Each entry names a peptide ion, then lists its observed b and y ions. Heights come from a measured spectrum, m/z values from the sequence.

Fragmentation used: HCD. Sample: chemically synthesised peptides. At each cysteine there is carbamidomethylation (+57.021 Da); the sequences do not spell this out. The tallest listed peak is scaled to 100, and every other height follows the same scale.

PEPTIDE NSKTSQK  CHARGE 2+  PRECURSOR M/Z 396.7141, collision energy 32
147.113 70 y1
202.082 15 b2
275.171 15 y2
296.177 13 y5^2+
330.177 4 b3
339.693 46 y6^2+
362.203 28 y3
431.225 22 b4
463.251 100 y4
591.346 70 y5
646.315 3 b6
678.378 69 y6

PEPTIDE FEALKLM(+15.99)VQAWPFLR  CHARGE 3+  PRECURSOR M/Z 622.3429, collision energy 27
175.119 4 y1
266.666 8 y4^2+
277.118 35 b2
348.155 9 b3
359.705 4 y5^2+
425.231 4 b7^2+
435.271 1 y3
474.765 3 b8^2+
532.324 61 y4
538.794 7 b9^2+
574.313 7 b10^2+
589.334 1 b5
667.352 5 b11^2+
702.895 13 y11^2+
718.404 21 y5
759.437 16 y12^2+
789.441 28 y6
794.955 100 y13^2+
849.454 5 b7
859.477 23 y14^2+
917.499 10 y7
948.522 8 b8
1016.568 4 y8
1076.581 3 b9
1147.618 12 b10
1163.603 3 y9
1276.687 4 y10

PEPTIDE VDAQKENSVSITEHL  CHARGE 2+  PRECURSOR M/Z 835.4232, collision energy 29
215.103 30 b2
269.161 100 y2
286.140 22 b3
398.203 22 y3
414.198 26 b4
499.251 48 y4
500.259 9 y9^2+
542.293 9 b5
612.335 13 y5
628.828 30 y11^2+
671.336 26 b6
692.857 17 y12^2+
699.367 48 y6
728.376 70 y13^2+
769.876 48 b14^2+
785.379 9 b7
785.889 22 y14^2+
798.436 17 y7
872.411 9 b8
885.468 17 y8
971.479 17 b9
999.511 43 y9
1058.511 9 b10
1128.553 65 y10
1171.595 9 b11
1256.648 48 y11
1272.643 4 b12
1401.686 26 b13

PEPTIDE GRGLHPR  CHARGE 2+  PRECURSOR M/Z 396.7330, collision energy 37
175.119 100 y1
214.130 17 b2
271.151 15 b3
272.172 75 y2
290.172 15 y5^2+
384.235 15 b4
409.231 21 y3
521.294 69 b5
522.315 30 y4
579.336 56 y5

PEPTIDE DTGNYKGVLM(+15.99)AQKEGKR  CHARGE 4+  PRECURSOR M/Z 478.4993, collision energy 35
175.119 67 y1
180.621 2 y3^2+
217.082 32 b2
303.214 7 y2
309.190 6 y5^2+
359.534 7 y9^3+
360.235 14 y3
373.219 3 y6^2+
408.738 14 y7^2+
454.262 13 y12^3+
482.256 28 y8^2+
489.278 22 y4
508.617 14 y13^3+
538.798 30 y9^2+
546.631 12 y14^3+
565.638 100 y15^3+
588.332 9 y10^2+
599.321 20 y16^3+
616.843 53 y11^2+
680.890 22 y12^2+
745.432 6 y6
762.422 8 y13^2+
816.469 7 y7

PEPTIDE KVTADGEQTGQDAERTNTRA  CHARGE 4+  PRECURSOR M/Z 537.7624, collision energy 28
228.171 4 b2
329.218 5 b3
351.177 6 b7^2+
359.701 4 y6^2+
387.858 3 y10^3+
400.255 6 b4
406.866 3 y11^3+
415.206 5 b8^2+
424.223 3 y7^2+
440.548 9 y12^3+
459.741 11 y8^2+
465.730 8 b9^2+
483.234 6 y13^3+
515.282 11 b5
517.255 33 y9^2+
572.304 14 b6
581.284 28 y10^2+
601.282 7 b17^3+
607.277 1 y17^3+
609.795 92 y11^2+
634.964 5 b18^3+
651.302 4 b13^2+
660.319 100 y12^2+
701.346 25 b7
715.823 21 b14^2+
724.348 25 y13^2+
829.405 11 b8

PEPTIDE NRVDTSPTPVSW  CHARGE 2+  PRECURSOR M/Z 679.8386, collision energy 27
205.097 30 y1
271.151 3 b2
292.129 100 y2
370.220 2 b3
391.198 1 y3
436.217 5 b8^2+
484.743 16 b9^2+
485.247 12 b4
488.250 59 y4
534.278 9 b10^2+
577.794 10 b11^2+
586.294 8 b5
589.298 2 y5
673.326 25 b6
686.351 9 y6
773.383 3 y7
871.427 99 b8
1067.548 64 b10
1154.580 21 b11

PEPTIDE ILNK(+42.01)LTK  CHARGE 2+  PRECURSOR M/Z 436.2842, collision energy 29
147.113 7 y1
227.175 14 b2
248.160 7 y2
341.218 1 b3
361.245 10 y3
379.742 4 y6^2+
511.324 5 b4
531.350 10 y4
645.393 100 y5
758.477 70 y6

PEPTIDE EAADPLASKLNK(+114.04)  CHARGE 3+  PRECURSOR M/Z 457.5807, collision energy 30
201.087 14 b2
261.156 23 y1
272.124 2 b3
352.208 3 y5^2+
375.199 21 y2
387.151 9 b4
387.727 7 y6^2+
444.269 5 y7^2+
484.204 10 b5
488.283 13 y3
492.795 89 y8^2+
550.309 3 y9^2+
597.288 5 b6
616.378 10 y4
703.410 46 y5
774.447 100 y6
887.531 31 y7
984.584 4 y8